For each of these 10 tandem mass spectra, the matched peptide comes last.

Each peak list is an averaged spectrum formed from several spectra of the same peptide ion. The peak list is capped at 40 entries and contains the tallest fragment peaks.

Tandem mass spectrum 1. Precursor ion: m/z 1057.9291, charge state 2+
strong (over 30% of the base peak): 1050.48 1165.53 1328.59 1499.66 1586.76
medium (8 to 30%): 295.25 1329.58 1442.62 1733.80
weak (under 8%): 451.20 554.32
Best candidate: AYFFSGNYDGEQC[+57.0215]ESGQR
Estimated confidence: 90%
Monoisotopic mass: 2113.8436 Da
Peak annotations: [(1050.48, "y9"), (1165.53, "y10"), (1328.59, "y11"), (1329.58, "y11 iso1"), (1442.62, "y12"), (1499.66, "y13"), (1586.76, "y14"), (1733.80, "y15")]

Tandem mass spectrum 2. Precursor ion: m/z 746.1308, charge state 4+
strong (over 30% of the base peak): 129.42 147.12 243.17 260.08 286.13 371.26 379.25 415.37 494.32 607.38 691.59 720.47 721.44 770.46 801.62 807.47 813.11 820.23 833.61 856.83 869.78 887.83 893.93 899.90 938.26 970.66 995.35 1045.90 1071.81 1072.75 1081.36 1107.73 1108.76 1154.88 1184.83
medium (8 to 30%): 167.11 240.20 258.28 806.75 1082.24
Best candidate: DGIEMQFATNHVGHFLLTHLLLDTMK
Estimated confidence: 99%
Monoisotopic mass: 2980.4939 Da
Peak annotations: [(147.12, "y1"), (258.28, "a3"), (286.13, "b3"), (379.25, "y3"), (415.37, "b4"), (494.32, "y4"), (607.38, "y5"), (720.47, "y6"), (770.46, "y20³⁺"), (813.11, "y21³⁺"), (820.23, "y14²⁺"), (833.61, "y7"), (856.83, "y22³⁺"), (869.78, "y15²⁺"), (899.90, "b16²⁺ or y23³⁺"), (938.26, "y16²⁺"), (970.66, "y8"), (995.35, "y17²⁺"), (1045.90, "y18²⁺"), (1071.81, "y9"), (1072.75, "y9 iso1"), (1081.36, "y19²⁺"), (1107.73, "b10"), (1108.76, "b10 iso1"), (1154.88, "y20²⁺"), (1184.83, "y10")]

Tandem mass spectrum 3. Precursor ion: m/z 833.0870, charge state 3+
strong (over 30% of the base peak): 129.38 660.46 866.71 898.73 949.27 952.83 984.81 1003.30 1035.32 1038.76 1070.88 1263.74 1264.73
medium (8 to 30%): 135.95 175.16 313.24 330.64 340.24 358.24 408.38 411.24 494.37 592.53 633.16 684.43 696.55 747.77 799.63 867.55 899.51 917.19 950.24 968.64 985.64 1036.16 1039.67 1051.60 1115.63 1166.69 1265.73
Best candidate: ATGGAATATPTPM[+15.9949]AVPIPTDGNGTRR
Estimated confidence: 90%
Monoisotopic mass: 2496.2391 Da
Peak annotations: [(175.16, "y1"), (313.24, "y2-H2O"), (330.64, "y6²⁺"), (340.24, "b5-H2O"), (358.24, "b5"), (411.24, "b6-H2O"), (592.53, "y11²⁺"), (633.16, "y18³⁺"), (660.46, "y6"), (684.43, "b9-H2O or y20-H2O³⁺"), (799.63, "y15²⁺"), (898.73, "y17²⁺"), (949.27, "y18²⁺"), (984.81, "y19²⁺"), (1035.32, "y20²⁺"), (1070.88, "y21²⁺"), (1166.69, "y11-NH3")]

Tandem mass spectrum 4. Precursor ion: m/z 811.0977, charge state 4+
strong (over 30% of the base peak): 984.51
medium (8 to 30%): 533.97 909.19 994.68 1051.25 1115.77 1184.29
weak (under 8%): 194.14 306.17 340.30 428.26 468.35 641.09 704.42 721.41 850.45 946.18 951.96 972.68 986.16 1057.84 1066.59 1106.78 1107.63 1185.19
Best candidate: AGYPEDNQHELNGYDEEVDEEEGHPGRR
Estimated confidence: 90%
Monoisotopic mass: 3240.3617 Da
Peak annotations: [(340.30, "y6²⁺"), (468.35, "y4-NH3"), (533.97, "y9²⁺"), (641.09, "y11²⁺"), (909.19, "y15²⁺"), (984.51, "y25³⁺ or a9"), (994.68, "y17²⁺"), (1051.25, "y18²⁺"), (1066.59, "y9"), (1115.77, "y19²⁺"), (1184.29, "y20²⁺")]

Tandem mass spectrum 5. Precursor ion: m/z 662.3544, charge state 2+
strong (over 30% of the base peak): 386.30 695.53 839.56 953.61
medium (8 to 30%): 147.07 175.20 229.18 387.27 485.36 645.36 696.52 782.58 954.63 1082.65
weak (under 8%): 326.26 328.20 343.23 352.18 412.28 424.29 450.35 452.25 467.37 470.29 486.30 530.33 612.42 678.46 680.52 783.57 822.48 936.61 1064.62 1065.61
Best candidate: AAVENGSPLVPNR
Estimated confidence: 99%
Monoisotopic mass: 1322.6943 Da
Peak annotations: [(175.20, "y1"), (343.23, "a4"), (386.30, "y3"), (387.27, "y3 iso1"), (485.36, "b5 or y4"), (612.42, "b7-NH3"), (678.46, "y6-NH3"), (695.53, "y6"), (696.52, "y6 iso1"), (782.58, "y7"), (783.57, "y7 iso1"), (839.56, "y8"), (936.61, "y9-NH3"), (953.61, "y9"), (954.63, "y9 iso1"), (1064.62, "y10-H2O"), (1065.61, "y10-NH3"), (1082.65, "y10")]

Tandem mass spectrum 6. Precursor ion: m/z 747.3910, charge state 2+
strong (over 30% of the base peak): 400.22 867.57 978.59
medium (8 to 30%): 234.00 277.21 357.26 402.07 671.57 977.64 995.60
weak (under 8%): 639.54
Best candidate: DHFVQPVAENPLK
Estimated confidence: 90%
Monoisotopic mass: 1492.7674 Da
Peak annotations: [(357.26, "y3"), (400.22, "b3"), (671.57, "y6"), (867.57, "y8"), (977.64, "y9-H2O"), (978.59, "y9-NH3"), (995.60, "y9")]

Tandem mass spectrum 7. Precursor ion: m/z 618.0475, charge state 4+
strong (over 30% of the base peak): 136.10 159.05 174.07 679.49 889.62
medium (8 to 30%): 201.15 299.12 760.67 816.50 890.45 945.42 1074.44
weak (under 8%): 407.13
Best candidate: DVYGAWEQYLGLEHTDTTSKR
Estimated confidence: 90%
Monoisotopic mass: 2468.1608 Da
Peak annotations: [(136.10, "Imm-Y"), (159.05, "Imm-W"), (407.13, "a4"), (679.49, "y12²⁺"), (760.67, "y13²⁺"), (889.62, "y15²⁺"), (945.42, "y8"), (1074.44, "y9")]

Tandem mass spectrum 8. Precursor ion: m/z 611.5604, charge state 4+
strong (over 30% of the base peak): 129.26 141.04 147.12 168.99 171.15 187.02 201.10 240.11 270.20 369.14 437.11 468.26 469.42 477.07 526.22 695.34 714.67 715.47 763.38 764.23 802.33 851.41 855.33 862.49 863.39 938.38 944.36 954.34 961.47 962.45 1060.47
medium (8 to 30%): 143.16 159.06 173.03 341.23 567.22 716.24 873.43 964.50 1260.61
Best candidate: ADETKQEAAAPAAEVVVTEEEKK
Estimated confidence: 99%
Monoisotopic mass: 2442.2126 Da
Peak annotations: [(147.12, "y1"), (159.06, "a2"), (168.99, "b2-H2O"), (187.02, "b2"), (437.11, "b8²⁺"), (477.07, "y13³⁺"), (714.67, "y13²⁺"), (763.38, "y6"), (764.23, "y6 iso1"), (802.33, "b7"), (855.33, "b8-H2O"), (862.49, "y7"), (863.39, "y7 iso1"), (873.43, "b8"), (944.36, "b9"), (961.47, "y8"), (962.45, "y8 iso1"), (1060.47, "y9"), (1260.61, "y11")]

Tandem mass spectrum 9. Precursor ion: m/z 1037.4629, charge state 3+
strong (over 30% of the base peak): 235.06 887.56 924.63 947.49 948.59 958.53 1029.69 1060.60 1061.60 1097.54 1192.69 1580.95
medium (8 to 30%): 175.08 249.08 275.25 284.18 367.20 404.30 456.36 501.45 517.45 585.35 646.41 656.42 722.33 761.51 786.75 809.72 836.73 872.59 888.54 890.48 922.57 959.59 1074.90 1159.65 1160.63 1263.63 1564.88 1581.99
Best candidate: DFNSSSSVGDHGVDVEATM[+15.9949]VIGEDEIEGAK
Estimated confidence: 90%
Monoisotopic mass: 3109.3670 Da
Peak annotations: [(235.06, "a2"), (275.25, "y3"), (404.30, "y4"), (517.45, "y5"), (646.41, "y6"), (761.51, "y7"), (890.48, "y8"), (947.49, "y9"), (948.59, "y9 iso1"), (1060.60, "y10"), (1061.60, "y10 iso1"), (1159.65, "y11"), (1160.63, "y11 iso1")]

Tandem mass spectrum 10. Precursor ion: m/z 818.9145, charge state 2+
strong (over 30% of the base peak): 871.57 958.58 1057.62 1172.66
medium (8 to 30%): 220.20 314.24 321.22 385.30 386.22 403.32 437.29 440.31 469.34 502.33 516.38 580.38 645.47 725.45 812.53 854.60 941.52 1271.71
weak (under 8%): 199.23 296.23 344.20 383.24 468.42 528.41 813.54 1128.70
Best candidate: FAFVDVSPEELQQK
Estimated confidence: 99%
Monoisotopic mass: 1635.8144 Da
Peak annotations: [(385.30, "y3-H2O"), (386.22, "y3-NH3"), (403.32, "y3"), (437.29, "a4"), (516.38, "y4"), (580.38, "b5"), (645.47, "y5"), (854.60, "y7-NH3"), (871.57, "y7"), (941.52, "y8-NH3"), (958.58, "y8"), (1057.62, "y9"), (1172.66, "y10"), (1271.71, "y11")]

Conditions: Sample species: Zea mays. The peptide ions were fragmented by HCD. Fragments were measured at unit resolution, so match them within 0.5 m/z.